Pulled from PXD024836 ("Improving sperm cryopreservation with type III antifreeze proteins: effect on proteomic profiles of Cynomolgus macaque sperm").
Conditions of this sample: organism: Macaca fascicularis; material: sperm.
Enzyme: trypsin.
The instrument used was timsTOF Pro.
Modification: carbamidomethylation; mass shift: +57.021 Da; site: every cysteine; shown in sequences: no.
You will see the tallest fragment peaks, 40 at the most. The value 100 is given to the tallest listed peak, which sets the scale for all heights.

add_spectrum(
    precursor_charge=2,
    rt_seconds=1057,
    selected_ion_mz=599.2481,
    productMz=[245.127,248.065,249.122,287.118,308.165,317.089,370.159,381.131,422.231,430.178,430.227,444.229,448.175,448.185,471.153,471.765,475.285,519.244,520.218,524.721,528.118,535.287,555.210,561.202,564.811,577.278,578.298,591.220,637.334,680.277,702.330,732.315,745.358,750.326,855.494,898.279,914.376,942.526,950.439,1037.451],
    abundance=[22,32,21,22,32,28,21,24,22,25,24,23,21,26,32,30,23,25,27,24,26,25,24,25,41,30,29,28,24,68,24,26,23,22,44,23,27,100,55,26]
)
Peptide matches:
1. CSSLATQYMH (favoured, 70%)
Assigned peaks:
ion	m/z
y2 +MH	287.12
y6	750.33
y8 +SL	950.44
y9^2 +S	519.24
b2 +CS	248.07
b4 +SL	448.19
y6-H2O	732.32
b3-H2O	317.09
b4-H2O	430.18